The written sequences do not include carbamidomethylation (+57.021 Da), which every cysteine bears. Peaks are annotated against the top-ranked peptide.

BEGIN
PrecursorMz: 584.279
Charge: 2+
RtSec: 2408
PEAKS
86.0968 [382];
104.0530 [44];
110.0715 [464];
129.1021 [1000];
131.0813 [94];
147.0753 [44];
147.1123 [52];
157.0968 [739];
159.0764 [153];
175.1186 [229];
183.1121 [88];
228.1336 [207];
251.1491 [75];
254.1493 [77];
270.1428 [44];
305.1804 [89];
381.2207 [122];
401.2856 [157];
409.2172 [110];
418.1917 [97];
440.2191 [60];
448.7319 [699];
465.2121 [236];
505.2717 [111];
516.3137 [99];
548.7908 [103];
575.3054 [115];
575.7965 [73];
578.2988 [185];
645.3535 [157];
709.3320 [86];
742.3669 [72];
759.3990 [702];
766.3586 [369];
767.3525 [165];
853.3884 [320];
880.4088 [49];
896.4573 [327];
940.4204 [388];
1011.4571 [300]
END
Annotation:
* 147.1123 = y1 +K
* 305.1804 = y3 +SA
* 465.2121 = y4 +C
* 578.2988 = y5 +I
* 709.3320 = y6 +M
* 766.3586 = y7 +G
* 853.3884 = y8 +S
* 940.4204 = y9 +S
* 1011.4571 = y10 +A
* 157.0968 = b2 +GV
* 228.1336 = b3 +A
* 418.1917 = y8-H2O++
* 129.1021 = a2
* 131.0813 = internal AS-CO
* 159.0764 = internal AS
* 86.0968 = Imm-L/I
* 104.0530 = Imm-M
Putative peptide: GVASSGMICSAK [99%]
Chemical formula: C46H82N14O17S2; Monoisotopic mass: 1166.5424 Da; Bond coverage: 9 of 11; Species: Bacillus atrophaeus; Observed mass: 1166.543 Da

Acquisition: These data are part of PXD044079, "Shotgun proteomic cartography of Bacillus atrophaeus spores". The sample under study is from Bacillus atrophaeus ATCC 9372. Sample conditions: strain: ATCC 9372; material: spores; extract: SDS-PAGE single band, trypsin digest. Digestion was done with trypsin. Instrument of acquisition: Q Exactive HF.